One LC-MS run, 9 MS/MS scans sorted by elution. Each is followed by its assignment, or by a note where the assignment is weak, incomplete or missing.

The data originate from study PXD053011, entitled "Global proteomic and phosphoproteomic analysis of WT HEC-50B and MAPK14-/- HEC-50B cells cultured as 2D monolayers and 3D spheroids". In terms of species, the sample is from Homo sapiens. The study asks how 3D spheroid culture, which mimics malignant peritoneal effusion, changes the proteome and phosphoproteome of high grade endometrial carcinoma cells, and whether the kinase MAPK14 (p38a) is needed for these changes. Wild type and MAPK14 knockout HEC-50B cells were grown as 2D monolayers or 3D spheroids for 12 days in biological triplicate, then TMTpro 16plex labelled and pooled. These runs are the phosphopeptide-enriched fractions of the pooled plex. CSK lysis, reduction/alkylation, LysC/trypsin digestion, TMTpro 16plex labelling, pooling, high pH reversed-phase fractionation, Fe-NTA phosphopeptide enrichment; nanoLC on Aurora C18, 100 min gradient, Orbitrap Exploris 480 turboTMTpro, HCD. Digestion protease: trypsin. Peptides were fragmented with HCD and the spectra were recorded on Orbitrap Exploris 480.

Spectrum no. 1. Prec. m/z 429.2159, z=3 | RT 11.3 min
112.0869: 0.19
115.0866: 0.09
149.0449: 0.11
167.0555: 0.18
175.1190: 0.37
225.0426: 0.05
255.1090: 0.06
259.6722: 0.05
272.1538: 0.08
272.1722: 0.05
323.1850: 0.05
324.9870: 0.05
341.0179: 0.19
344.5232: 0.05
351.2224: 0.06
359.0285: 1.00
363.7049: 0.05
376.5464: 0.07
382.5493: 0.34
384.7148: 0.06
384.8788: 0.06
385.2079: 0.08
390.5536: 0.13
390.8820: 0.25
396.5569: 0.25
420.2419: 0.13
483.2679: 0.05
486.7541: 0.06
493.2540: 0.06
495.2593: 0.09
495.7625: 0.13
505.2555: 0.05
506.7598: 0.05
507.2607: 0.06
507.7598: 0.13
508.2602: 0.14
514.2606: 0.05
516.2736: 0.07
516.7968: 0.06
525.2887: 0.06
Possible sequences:
  (tmtpro)-DRS(ph)PRDR: 98%
Modifications: a TMTpro tag on the N-terminus and phosphorylation on S3; Precursor mass error: -0.1 ppm; Bonds covered: 3 of 6; Measured neutral mass: 1284.626 Da
Marked peaks: 175.1190 y1 +R, 272.1538 y4^2+ +PRD, 420.2419 b1 +(tmtpro)-D, 525.2887 y4-H2O, 384.7148 y6-H3PO4^2+, 323.1850 b3-H3PO4^2+, 396.5569 precursor-H3PO4^3+, 112.0869 R-NH3 immonium

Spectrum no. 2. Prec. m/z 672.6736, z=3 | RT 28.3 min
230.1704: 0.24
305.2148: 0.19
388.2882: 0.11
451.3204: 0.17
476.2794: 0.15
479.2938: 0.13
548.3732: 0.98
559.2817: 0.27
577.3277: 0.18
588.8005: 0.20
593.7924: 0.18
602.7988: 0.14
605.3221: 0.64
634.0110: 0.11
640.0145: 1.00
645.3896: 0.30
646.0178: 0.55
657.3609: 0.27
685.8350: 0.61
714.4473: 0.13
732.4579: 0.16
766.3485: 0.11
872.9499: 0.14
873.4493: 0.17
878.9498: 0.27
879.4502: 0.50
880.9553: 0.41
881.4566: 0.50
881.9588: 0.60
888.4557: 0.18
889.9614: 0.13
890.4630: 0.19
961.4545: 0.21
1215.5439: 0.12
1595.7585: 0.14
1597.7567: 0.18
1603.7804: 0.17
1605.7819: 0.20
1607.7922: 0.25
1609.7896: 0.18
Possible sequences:
  (tmtpro)-GNEPGSDRS(ph)PSPK(tmtpro): 70%
  (tmtpro)-GNEPGSDRSPS(ph)PK(tmtpro): 25%
Measured neutral mass: 2014.999 Da
Marked peaks (best match): 451.3204 y1 +K(tmtpro), 548.3732 y2 +P, 732.4579 y4 +PS, 476.2794 b2 +(tmtpro)-GN, 605.3221 b3 +E, 961.4545 b7, 559.2817 b8^2+ +R, 714.4473 y4-H2O, 479.2938 y6-H3PO4^2+, 657.3609 y10-H3PO4^2+, 593.7924 b9-H3PO4^2+, 685.8350 b11-H3PO4^2+, 577.3277 a3, 640.0145 precursor-H3PO4^3+, 305.2148 cleaved tag

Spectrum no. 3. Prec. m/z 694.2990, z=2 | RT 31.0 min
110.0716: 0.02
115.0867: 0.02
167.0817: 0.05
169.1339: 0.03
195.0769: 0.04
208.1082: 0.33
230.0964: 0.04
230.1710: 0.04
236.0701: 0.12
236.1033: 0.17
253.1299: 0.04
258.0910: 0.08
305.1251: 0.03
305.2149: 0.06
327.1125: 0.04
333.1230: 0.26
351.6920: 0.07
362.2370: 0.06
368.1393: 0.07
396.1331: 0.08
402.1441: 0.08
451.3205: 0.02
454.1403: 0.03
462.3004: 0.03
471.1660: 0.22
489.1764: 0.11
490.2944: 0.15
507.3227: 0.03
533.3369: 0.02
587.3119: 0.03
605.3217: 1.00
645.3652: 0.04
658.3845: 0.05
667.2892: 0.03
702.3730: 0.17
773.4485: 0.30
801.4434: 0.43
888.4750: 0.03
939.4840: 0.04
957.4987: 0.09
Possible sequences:
  (tmtpro)-GQDPVSS(ph)PC(cam)G: 99%
Modifications: a TMTpro tag on the N-terminus, phosphorylation on S7 and carbamidomethylation on C9; Precursor mass error: +1.7 ppm; Bonds covered: 8 of 9; Measured neutral mass: 1386.583 Da
Marked peaks: 236.0701 y2 +C(cam)G, 333.1230 y3 +P, 362.2370 b1 +(tmtpro)-G, 490.2944 b2 +Q, 605.3217 b3 +D, 702.3730 b4 +P, 801.4434 b5 +V, 888.4750 b6 +S, 402.1441 y4-H3PO4, 489.1764 y5-H3PO4, 587.3119 b3-H2O, 957.4987 b7-H3PO4, 462.3004 a2, 773.4485 a5, 230.0964 int. PC(cam)-CO, 258.0910 int. PC(cam), 305.2149 cleaved tag

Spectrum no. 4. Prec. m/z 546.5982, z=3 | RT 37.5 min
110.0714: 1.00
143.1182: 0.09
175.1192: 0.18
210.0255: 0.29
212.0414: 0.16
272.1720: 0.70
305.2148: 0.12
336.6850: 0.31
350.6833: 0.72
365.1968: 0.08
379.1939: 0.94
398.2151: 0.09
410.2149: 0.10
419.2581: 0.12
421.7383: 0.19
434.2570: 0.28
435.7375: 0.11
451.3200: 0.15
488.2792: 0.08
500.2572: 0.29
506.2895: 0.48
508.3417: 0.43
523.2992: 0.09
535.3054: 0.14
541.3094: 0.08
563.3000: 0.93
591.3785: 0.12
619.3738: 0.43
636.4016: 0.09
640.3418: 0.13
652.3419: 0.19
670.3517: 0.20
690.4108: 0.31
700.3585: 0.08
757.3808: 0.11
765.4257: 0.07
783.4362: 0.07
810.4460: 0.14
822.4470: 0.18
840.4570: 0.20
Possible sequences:
  (tmtpro)-EEHGIELSS(ph)PR: 80%
  (tmtpro)-EEHGIELS(ph)SPR: 20%
Measured neutral mass: 1636.773 Da
Marked peaks (best match): 175.1192 y1 +R, 272.1720 y2 +P, 434.2570 b1 +(tmtpro)-E, 563.3000 b2 +E, 700.3585 b3 +H, 350.6833 b3^2+, 757.3808 b4 +G, 379.1939 b4^2+, 435.7375 b5^2+ +I, 500.2572 b6^2+ +E, 541.3094 y5-H3PO4, 670.3517 y6-H3PO4, 783.4362 y7-H3PO4, 840.4570 y8-H3PO4, 535.3054 a2, 110.0714 H immonium, 305.2148 cleaved tag

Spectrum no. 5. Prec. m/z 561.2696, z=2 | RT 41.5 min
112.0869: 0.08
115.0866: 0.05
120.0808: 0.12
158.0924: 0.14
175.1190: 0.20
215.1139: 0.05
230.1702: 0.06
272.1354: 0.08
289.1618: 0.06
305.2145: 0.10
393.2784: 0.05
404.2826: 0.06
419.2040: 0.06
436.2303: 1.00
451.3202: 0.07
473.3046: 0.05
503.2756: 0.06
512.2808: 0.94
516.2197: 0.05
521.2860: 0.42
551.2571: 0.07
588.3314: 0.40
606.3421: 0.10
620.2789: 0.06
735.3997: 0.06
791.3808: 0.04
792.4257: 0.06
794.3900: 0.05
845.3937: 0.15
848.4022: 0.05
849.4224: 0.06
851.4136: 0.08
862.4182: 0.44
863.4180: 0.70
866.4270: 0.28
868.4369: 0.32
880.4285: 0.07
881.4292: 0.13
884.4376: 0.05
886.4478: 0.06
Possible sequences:
  (tmtpro)-VS(ph)DFGGR: 99%
Modifications: a TMTpro tag on the N-terminus and phosphorylation on S2; Precursor mass error: +0.7 ppm; Bonds covered: 5 of 6; Measured neutral mass: 1120.525 Da
Marked peaks: 175.1190 y1 +R, 289.1618 y3 +GG, 436.2303 y4 +F, 551.2571 y5 +D, 404.2826 b1 +(tmtpro)-V, 158.0924 y1-NH3, 215.1139 y2-NH3, 272.1354 y3-NH3, 419.2040 y4-NH3, 620.2789 y6-H3PO4, 473.3046 b2-H3PO4, 588.3314 b3-H3PO4, 735.3997 b4-H3PO4, 792.4257 b5-H3PO4, 512.2808 precursor-H3PO4^2+, 112.0869 R-NH3 immonium, 120.0808 F immonium, 305.2145 cleaved tag

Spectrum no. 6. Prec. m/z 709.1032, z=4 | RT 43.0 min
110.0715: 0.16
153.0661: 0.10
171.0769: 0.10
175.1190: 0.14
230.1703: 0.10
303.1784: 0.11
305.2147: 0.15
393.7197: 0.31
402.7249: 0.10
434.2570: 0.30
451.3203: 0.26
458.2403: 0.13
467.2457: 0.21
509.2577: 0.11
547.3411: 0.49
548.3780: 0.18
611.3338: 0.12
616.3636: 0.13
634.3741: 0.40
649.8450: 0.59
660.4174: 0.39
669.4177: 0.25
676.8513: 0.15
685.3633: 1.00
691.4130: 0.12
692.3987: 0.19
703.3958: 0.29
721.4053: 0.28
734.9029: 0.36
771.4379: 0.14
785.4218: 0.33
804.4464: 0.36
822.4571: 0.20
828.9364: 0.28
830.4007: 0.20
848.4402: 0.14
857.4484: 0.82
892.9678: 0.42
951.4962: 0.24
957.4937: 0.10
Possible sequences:
  (tmtpro)-ELSSTEAGSTVAGAALRPSHHS(ph)QR: 90%
  (tmtpro)-ELSSTEAGSTVAGAALRPS(ph)HHSQR: 10%
Modifications: a TMTpro tag on the N-terminus and phosphorylation on S22; Precursor mass error: -0.1 ppm; Bonds covered: 8 of 23; Measured neutral mass: 2832.384 Da
Marked peaks (best match): 175.1190 y1 +R, 303.1784 y2 +Q, 434.2570 b1 +(tmtpro)-E, 547.3411 b2 +L, 634.3741 b3 +S, 721.4053 b4 +S, 822.4571 b5 +T, 951.4962 b6 +E, 509.2577 y4-H3PO4, 830.4007 y7-H3PO4, 649.8450 y12-H3PO4^2+, 685.3633 y13-H3PO4^2+, 734.9029 y14-H3PO4^2+, 785.4218 y15-H3PO4^2+, 828.9364 y16-H3PO4^2+, 857.4484 y17-H3PO4^2+, 892.9678 y18-H3PO4^2+, 957.4937 y19-H3PO4^2+, 616.3636 b3-H2O, 703.3958 b4-H2O, 804.4464 b5-H2O, 110.0715 H immonium, 305.2147 cleaved tag

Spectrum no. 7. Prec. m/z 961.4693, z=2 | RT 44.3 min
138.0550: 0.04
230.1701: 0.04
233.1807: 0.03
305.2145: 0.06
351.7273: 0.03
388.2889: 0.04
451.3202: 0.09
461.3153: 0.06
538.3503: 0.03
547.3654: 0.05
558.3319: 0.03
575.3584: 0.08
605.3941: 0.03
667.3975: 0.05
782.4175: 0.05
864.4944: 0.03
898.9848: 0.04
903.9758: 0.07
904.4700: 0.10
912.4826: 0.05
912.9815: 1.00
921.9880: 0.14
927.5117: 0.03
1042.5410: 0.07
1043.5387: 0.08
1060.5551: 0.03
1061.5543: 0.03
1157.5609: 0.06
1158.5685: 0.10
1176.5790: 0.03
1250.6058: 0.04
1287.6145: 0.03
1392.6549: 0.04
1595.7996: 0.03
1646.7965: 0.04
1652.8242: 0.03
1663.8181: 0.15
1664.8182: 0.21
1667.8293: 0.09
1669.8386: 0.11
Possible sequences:
  (tmtpro)-RNPWS(ph)DDESK(tmtpro): 99%
Modifications: a TMTpro tag on the N-terminus, phosphorylation on S5 and a TMTpro tag on K10; Precursor mass error: +0.6 ppm; Bonds covered: 6 of 9; Measured neutral mass: 1920.924 Da
Marked peaks: 451.3202 y1 +K(tmtpro), 538.3503 y2 +S, 667.3975 y3 +E, 782.4175 y4 +D, 461.3153 b1 +(tmtpro)-R, 575.3584 b2 +N, 558.3319 b2-NH3, 927.5117 b5-H3PO4, 1042.5410 b6-H3PO4, 1157.5609 b7-H3PO4, 547.3654 a2, 912.4826 precursor-H3PO4^2+, 305.2145 cleaved tag, 1043.5387 b6-H3PO4 iso1

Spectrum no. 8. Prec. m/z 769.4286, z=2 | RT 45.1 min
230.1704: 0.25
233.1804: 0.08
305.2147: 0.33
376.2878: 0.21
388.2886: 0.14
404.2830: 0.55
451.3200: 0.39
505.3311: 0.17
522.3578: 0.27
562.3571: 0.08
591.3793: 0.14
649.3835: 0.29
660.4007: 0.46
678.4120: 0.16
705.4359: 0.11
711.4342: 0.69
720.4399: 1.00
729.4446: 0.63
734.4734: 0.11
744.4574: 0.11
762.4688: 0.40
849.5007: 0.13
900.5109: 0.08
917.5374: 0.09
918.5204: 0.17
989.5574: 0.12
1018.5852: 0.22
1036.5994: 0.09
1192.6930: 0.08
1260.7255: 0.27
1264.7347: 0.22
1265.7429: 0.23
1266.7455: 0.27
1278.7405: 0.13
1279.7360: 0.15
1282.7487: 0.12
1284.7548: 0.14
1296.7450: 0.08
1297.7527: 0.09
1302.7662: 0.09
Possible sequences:
  (tmtpro)-VTGSLSS(ph)AK(tmtpro): 99%
Modifications: a TMTpro tag on the N-terminus, phosphorylation on S7 and a TMTpro tag on K9; Precursor mass error: +1.1 ppm; Bonds covered: 8 of 8; Measured neutral mass: 1536.843 Da
Marked peaks: 451.3200 y1 +K(tmtpro), 522.3578 y2 +A, 404.2830 b1 +(tmtpro)-V, 505.3311 b2 +T, 562.3571 b3 +G, 649.3835 b4 +S, 762.4688 b5 +L, 849.5007 b6 +S, 591.3793 y3-H3PO4, 678.4120 y4-H3PO4, 1036.5994 y8-H3PO4, 744.4574 b5-H2O, 918.5204 b7-H3PO4, 989.5574 b8-H3PO4, 376.2878 a1, 734.4734 a5, 720.4399 precursor-H3PO4^2+, 305.2147 cleaved tag

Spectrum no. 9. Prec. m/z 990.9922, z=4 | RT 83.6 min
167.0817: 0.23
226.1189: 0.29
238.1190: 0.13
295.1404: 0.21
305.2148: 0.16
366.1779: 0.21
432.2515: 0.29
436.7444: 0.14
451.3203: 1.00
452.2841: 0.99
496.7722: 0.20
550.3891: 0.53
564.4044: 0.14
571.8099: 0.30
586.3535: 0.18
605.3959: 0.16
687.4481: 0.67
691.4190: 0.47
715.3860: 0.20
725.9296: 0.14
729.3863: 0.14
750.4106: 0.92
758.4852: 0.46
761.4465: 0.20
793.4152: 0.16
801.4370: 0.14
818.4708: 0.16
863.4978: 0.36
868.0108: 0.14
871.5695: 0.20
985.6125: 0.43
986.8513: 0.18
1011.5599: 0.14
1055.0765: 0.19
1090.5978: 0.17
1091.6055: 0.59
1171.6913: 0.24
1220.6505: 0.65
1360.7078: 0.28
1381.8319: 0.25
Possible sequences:
  (tmtpro)-FPSNLEVEAS(ph)PQASSAEVNAS(ph)PLWNLAHVK(tmtpro): 98%
Modifications: a TMTpro tag on the N-terminus, phosphorylation on S10, phosphorylation on S21 and a TMTpro tag on K30; Precursor mass error: +1.0 ppm; Bonds covered: 13 of 29; Measured neutral mass: 3959.940 Da
Marked peaks: 451.3203 y1 +K(tmtpro), 550.3891 y2 +V, 687.4481 y3 +H, 758.4852 y4 +A, 871.5695 y5 +L, 985.6125 y6 +N, 1171.6913 y7 +W, 586.3535 y7^2+, 1381.8319 y9 +PL, 691.4190 y9^2+, 452.2841 b1 +(tmtpro)-F, 750.4106 b4 +PSN, 863.4978 b5 +L, 1091.6055 b7 +EV, 1220.6505 b8 +E, 725.9296 y10-H3PO4^2+, 761.4465 y11-H3PO4^2+, 801.4370 y11-H2O^2+, 818.4708 y12-H3PO4^2+, 868.0108 y13-H3PO4^2+, 1011.5599 y16-H3PO4^2+, 1055.0765 y17-H3PO4^2+, 1090.5978 y18-H3PO4^2+, 1360.7078 b10-H3PO4, 226.1189 int. PQ, 305.2148 cleaved tag